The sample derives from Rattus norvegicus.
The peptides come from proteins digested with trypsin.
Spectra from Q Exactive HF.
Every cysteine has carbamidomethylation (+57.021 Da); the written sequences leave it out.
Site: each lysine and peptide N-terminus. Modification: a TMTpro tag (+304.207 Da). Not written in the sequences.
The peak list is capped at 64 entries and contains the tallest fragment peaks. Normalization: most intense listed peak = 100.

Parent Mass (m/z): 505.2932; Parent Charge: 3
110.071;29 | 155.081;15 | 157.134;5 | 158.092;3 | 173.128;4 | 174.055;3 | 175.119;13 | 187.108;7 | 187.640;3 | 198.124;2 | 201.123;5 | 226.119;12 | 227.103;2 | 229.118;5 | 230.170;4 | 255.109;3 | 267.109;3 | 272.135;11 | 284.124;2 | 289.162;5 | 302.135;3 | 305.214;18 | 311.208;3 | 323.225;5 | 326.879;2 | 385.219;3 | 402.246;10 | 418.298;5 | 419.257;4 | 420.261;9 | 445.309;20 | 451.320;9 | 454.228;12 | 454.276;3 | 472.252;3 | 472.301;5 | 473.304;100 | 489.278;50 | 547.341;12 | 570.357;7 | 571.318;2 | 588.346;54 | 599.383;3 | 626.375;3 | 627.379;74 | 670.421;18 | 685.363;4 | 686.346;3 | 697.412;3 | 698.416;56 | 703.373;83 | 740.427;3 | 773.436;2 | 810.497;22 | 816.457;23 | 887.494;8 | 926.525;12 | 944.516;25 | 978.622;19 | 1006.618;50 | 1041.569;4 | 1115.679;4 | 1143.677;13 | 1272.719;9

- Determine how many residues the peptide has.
  12 residues long.

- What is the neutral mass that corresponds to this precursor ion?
  Neutral mass = 3 × (m/z − 1.00728) = 1512.858 Da.

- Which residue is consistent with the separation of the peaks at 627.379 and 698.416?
  They sit 71.037 apart, and that matches alanine (A) (residue mass 71.037).

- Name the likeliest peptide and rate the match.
  PAPGALDVSLNR
Reliability: 99%

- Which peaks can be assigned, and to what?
  - internal PG, 155.081
- y1-NH3, 158.092
- internal SL-CO, 173.128
- y1, 175.119
- internal VS, 187.108
- internal SL, 201.123
- internal APG, 226.119
- internal LD, 229.118
- y2-NH3, 272.135
- internal DVS-H2O, 284.124
- y2, 289.162
- internal DVS, 302.135
- whole tag, 305.214
- y3-NH3, 385.219
- y3, 402.246
- a2, 445.309
- internal PGALD, 454.228
- y4-NH3, 472.252
- b2, 473.304
- y4, 489.278
- b3, 570.357
- y5-NH3, 571.318
- y5, 588.346
- a4, 599.383
- b4, 627.379
- a5, 670.421
- y6-H2O, 685.363
- y6-NH3, 686.346
- b5, 698.416
- y6, 703.373
- y7, 816.457
- y8, 887.494
- b7, 926.525
- y9, 944.516
- y10, 1041.569

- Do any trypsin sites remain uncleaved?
  Zero.

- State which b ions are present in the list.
  b2, b3, b4, b5 and b7.

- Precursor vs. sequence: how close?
  -0.5 ppm, based on a calculated m/z of 505.2934.